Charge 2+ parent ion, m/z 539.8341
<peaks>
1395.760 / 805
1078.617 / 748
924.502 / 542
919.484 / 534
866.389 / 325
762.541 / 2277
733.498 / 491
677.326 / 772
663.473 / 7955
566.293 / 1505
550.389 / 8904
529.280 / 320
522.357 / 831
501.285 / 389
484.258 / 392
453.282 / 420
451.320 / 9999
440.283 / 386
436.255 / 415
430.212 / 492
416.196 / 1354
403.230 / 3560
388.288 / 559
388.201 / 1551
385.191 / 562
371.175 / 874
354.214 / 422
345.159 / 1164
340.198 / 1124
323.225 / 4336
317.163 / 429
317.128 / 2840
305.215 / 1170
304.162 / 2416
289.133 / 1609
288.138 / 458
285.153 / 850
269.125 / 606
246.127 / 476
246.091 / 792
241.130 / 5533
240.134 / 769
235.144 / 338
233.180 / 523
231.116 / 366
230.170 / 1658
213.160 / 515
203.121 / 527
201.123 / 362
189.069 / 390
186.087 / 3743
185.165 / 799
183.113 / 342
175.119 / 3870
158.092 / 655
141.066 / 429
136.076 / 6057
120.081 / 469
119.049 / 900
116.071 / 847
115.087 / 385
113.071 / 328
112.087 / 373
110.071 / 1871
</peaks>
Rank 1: AGGMVLVK[TMTpro], 98%
PTMs: a TMTpro tag on K8; Explained intensity: 46%; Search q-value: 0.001; Neutral mass: 1077.654 Da; Residues whose order the peaks leave open: A1-G3
Fragment ions:
<peaks>
1395.760 / 805 (none)
1078.617 / 748 (none)
924.502 / 542 (none)
919.484 / 534 (none)
866.389 / 325 (none)
762.541 / 2277 (y4)
733.498 / 491 (none)
677.326 / 772 (none)
663.473 / 7955 (y3)
566.293 / 1505 (none)
550.389 / 8904 (y2)
529.280 / 320 (b6)
522.357 / 831 (none)
501.285 / 389 (a6)
484.258 / 392 (none)
453.282 / 420 (none)
451.320 / 9999 (y1)
440.283 / 386 (none)
436.255 / 415 (none)
430.212 / 492 (none)
416.196 / 1354 (b5)
403.230 / 3560 (none)
388.288 / 559 (none)
388.201 / 1551 (a5)
385.191 / 562 (none)
371.175 / 874 (none)
354.214 / 422 (none)
345.159 / 1164 (internal GGMV)
340.198 / 1124 (none)
323.225 / 4336 (none)
317.163 / 429 (none)
317.128 / 2840 (b4)
305.215 / 1170 (intact tag)
304.162 / 2416 (none)
289.133 / 1609 (a4)
288.138 / 458 (internal GMV)
285.153 / 850 (none)
269.125 / 606 (none)
246.127 / 476 (none)
246.091 / 792 (internal GGM)
241.130 / 5533 (none)
240.134 / 769 (none)
235.144 / 338 (none)
233.180 / 523 (none)
231.116 / 366 (none)
230.170 / 1658 (none)
213.160 / 515 (none)
203.121 / 527 (none)
201.123 / 362 (none)
189.069 / 390 (none)
186.087 / 3743 (b3)
185.165 / 799 (none)
183.113 / 342 (none)
175.119 / 3870 (none)
158.092 / 655 (a3)
141.066 / 429 (none)
136.076 / 6057 (none)
120.081 / 469 (none)
119.049 / 900 (none)
116.071 / 847 (none)
115.087 / 385 (none)
113.071 / 328 (none)
112.087 / 373 (none)
110.071 / 1871 (none)
</peaks>

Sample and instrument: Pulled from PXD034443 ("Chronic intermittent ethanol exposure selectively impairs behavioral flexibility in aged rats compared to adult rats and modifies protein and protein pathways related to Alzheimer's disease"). This sample is of Rattus norvegicus origin. Digestion was done with trypsin. Spectra from Q Exactive HF.